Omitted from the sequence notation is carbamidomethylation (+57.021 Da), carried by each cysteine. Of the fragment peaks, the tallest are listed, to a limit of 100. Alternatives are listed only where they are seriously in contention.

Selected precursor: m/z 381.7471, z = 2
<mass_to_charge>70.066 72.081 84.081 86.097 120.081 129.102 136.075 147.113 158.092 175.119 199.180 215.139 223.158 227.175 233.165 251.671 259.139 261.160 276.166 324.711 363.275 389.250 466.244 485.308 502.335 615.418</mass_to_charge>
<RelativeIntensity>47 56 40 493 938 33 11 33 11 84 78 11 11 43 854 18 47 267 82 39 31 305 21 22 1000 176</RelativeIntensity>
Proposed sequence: FIKGGIK
Assignment confidence: 0.80
Other possibilities: another sequence or form, 0.20
Neutral mass: 761.480 Da
Peak identities: 84.081 [imm K-NH3], 86.097 [imm L/I], 120.081 [imm F], 129.102 [y1-H2O], 147.113 [y1], 233.165 [a2], 251.671 [y5²⁺], 261.160 [b2], 389.250 [b3], 485.308 [y5-NH3], 502.335 [y5], 615.418 [y6]

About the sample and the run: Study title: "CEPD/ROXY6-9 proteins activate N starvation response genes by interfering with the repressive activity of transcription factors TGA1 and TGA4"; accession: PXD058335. This sample is of Arabidopsis thaliana origin. The digestion used trypsin. Instrument = Q Exactive HF. Fragment m/z values are singly charged equivalents where a charge could be assigned, and as recorded otherwise.